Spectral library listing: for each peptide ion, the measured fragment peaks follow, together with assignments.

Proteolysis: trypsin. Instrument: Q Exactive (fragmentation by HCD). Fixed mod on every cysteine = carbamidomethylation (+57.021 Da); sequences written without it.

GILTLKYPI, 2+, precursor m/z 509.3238
72.082, 13;
74.061, 5 immonium T;
75.056, 4;
84.082, 8 immonium K-NH3;
86.098, 100 immonium L/I;
102.056, 4;
110.072, 5;
120.082, 14;
129.103, 23;
136.077, 9 immonium Y;
143.119, 67 a2;
147.114, 5;
171.114, 32 b2;
173.130, 4;
175.120, 5;
178.054, 7;
182.082, 4;
187.145, 8 int. LT-CO;
197.130, 3 int. LT-H2O;
201.125, 6;
215.140, 13 int. LT;
229.156, 37 y2;
242.188, 8 int. LK;
284.199, 6 b3;
310.214, 5;
343.236, 8 int. TLK;
367.236, 4 b4-H2O;
385.247, 4 b4;
392.220, 16 y3;
405.251, 6 int. LKY;
415.266, 5 y7-H2O++;
456.321, 6 int. LTLK;
488.289, 4;
506.300, 25 int. TLKY;
520.316, 7 y4;
601.375, 6;
619.385, 17;
633.401, 8 y5;
734.448, 11 y6;
789.494, 7 b7
Posterior probability: 0.99